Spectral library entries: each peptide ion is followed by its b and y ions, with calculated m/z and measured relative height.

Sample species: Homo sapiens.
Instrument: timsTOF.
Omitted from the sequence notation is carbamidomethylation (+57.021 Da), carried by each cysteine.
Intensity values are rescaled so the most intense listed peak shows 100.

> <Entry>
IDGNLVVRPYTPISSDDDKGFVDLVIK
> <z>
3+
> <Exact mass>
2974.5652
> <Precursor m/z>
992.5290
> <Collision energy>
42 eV
|Peak m/z|intensity|annotation|
|---|---|---|
|260.197|55|y2|
|286.140|49|b3|
|359.265|37|y3|
|400.183|60|b4|
|472.349|54|y4|
|482.782|54|b9^2|
|513.267|55|b5|
|564.314|100|b10^2|
|567.332|75|y10^2|
|587.376|51|y5|
|612.335|80|b6|
|614.838|58|b11^2|
|624.845|56|y11^2|
|686.445|55|y6|
|711.404|24|b7|
|719.906|38|b13^2|
|833.513|45|y7|
|867.505|49|b8|
|874.459|72|y16^2|
|890.535|58|y8|
|1043.526|58|b19^2|
|1055.041|72|y19^2|
|1145.571|33|b21^2|
|1182.626|38|y21^2|
|1195.105|67|b22^2|
|1228.668|8|b11|
|1232.160|33|y22^2|
|1252.619|34|b23^2|
|1358.695|48|b25^2|
|1438.805|54|b13|

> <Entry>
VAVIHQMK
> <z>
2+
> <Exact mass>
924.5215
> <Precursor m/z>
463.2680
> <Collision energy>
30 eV
|Peak m/z|intensity|annotation|
|---|---|---|
|270.181|59|b3|
|406.212|42|y3|
|543.271|100|y4|
|656.355|67|y5|
|755.423|71|y6|
|826.460|48|y7|

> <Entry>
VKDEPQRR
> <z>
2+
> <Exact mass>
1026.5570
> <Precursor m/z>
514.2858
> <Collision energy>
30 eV
|Peak m/z|intensity|annotation|
|---|---|---|
|343.198|44|b3|
|472.240|37|b4|
|556.331|54|y4|
|569.293|24|b5|
|685.374|11|y5|
|800.401|32|y6|
|853.453|100|b7|

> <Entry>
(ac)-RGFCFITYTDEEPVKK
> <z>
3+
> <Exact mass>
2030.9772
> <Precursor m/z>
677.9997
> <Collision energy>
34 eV
|Peak m/z|intensity|annotation|
|---|---|---|
|275.208|42|y2|
|374.276|7|y3|
|422.724|20|y7^2|
|462.723|28|b7^2|
|471.329|100|y4|
|473.248|66|y8^2|
|544.255|21|b8^2|
|554.780|36|y9^2|
|563.240|12|b4|
|600.372|56|y5|
|605.304|53|y10^2|
|661.846|18|y11^2|
|710.308|29|b5|
|716.814|12|b11^2|
|729.414|63|y6|
|823.392|23|b6|
|844.441|74|y7|
|879.396|5|b14^2|
|888.929|7|y14^2|
|917.440|15|y15^2|
|924.440|8|b7|
|945.489|99|y8|
|1087.503|10|b8|
|1108.552|44|y9|
|1188.551|11|b9|
|1209.600|47|y10|
|1322.684|4|y11|

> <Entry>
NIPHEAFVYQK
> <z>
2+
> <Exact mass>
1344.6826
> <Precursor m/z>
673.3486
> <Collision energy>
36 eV
|Peak m/z|intensity|annotation|
|---|---|---|
|537.303|91|y4|
|684.372|31|y5|
|755.409|100|y6|
|884.451|85|y7|
|908.462|87|b8|
|1021.510|91|y8|
|1118.563|26|y9|
|1199.584|69|b10|

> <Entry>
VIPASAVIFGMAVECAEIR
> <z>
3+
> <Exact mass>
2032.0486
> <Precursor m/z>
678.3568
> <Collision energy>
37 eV
|Peak m/z|intensity|annotation|
|---|---|---|
|648.313|49|y5|
|777.356|100|y6|
|876.424|76|y7|
|947.461|78|y8|
|1078.502|10|y9|
|1135.523|33|y10|

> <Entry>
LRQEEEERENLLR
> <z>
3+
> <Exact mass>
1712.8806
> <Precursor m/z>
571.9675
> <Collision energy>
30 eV
|Peak m/z|intensity|annotation|
|---|---|---|
|398.251|22|b3|
|465.262|100|y7^2|
|594.304|47|y9^2|
|656.336|49|b5|
|657.308|40|b10^2|
|713.850|54|b11^2|
|722.855|49|y11^2|
|770.392|45|b12^2|
|785.379|23|b6|

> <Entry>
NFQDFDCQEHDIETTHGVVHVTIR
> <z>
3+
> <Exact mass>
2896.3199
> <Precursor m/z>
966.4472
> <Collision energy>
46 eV
|Peak m/z|intensity|annotation|
|---|---|---|
|389.251|60|y3|
|390.177|56|b3|
|505.204|39|b4|
|509.301|100|y9^2|
|625.378|67|y5|
|652.273|65|b5|
|674.870|50|y12^2|
|724.446|34|y6|
|788.926|54|y14^2|
|823.515|20|y7|
|880.536|41|y8|
|1017.595|36|y9|
|1066.021|54|y18^2|
|1087.448|56|b18^2|
|1118.643|17|y10|
|1219.691|40|y11|
|1254.582|19|y21^2|
|1318.612|82|y22^2|

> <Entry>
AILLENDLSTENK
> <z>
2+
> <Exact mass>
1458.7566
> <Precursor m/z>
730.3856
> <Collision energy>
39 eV
|Peak m/z|intensity|annotation|
|---|---|---|
|298.213|100|b3|
|691.362|68|y6|
|920.432|66|y8|
|1049.475|9|y9|
|1162.559|54|y10|

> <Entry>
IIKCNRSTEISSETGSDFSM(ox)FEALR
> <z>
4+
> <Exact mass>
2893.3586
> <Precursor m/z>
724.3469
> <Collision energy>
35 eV
|Peak m/z|intensity|annotation|
|---|---|---|
|258.154|23|b4^2|
|508.747|51|y8^2|
|566.261|24|y9^2|
|609.777|51|y10^2|
|629.344|13|b5|
|753.332|15|y13^2|
|782.387|10|y6|
|838.917|19|b15^2|
|869.419|18|y7|
|882.433|15|b16^2|
|939.947|100|b17^2|
|1016.487|11|y8|
|1130.515|6|b20^2|
|1131.514|17|y9|
|1133.518|10|y20^2|
|1190.540|7|y21^2|
|1218.546|10|y10|